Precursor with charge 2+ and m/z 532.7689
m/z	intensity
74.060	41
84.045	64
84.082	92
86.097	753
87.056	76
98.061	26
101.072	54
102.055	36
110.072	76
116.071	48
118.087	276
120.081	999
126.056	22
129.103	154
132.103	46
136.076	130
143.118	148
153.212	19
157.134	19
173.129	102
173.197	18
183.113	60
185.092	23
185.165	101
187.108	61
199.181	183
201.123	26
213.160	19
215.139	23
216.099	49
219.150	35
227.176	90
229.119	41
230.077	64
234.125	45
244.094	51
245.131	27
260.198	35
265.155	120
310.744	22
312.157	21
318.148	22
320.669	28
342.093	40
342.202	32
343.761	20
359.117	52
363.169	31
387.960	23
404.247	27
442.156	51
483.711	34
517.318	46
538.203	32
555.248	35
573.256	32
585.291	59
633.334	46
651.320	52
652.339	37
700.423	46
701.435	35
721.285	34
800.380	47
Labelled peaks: 74.060 [T immonium] | 84.045 [E-H2O immonium] | 86.097 [L/I immonium] | 87.056 [N immonium] | 102.055 [E immonium] | 118.087 [y1] | 120.081 [F immonium] | 199.181 [a2] | 201.123 [int. LD-CO] | 216.099 [int. TN] | 227.176 [b2] | 229.119 [int. LD] | 230.077 [int. DN] | 244.094 [int. NE] | 265.155 [y2] | 342.202 [b3] | 359.117 [int. DNE] | 363.169 [int. TNF] | 585.291 [b5] | 800.380 [b7]
Call: ILDNETNFV
ID confidence: very likely, 95%
PTMs: none
Formula: C47H73N11O17
Intensity explained: 60%
Backbone bonds with an ion: 5 of 8
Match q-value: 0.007
Protein match: Putative lipid scramblase CLPTM1 (CLPTM1, O96005)
Protein positions: 410-418
Organism: Homo sapiens

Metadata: Sample from Homo sapiens. Keep in mind that nobody digested this sample with a protease before measuring it. Instrument | orbitrap.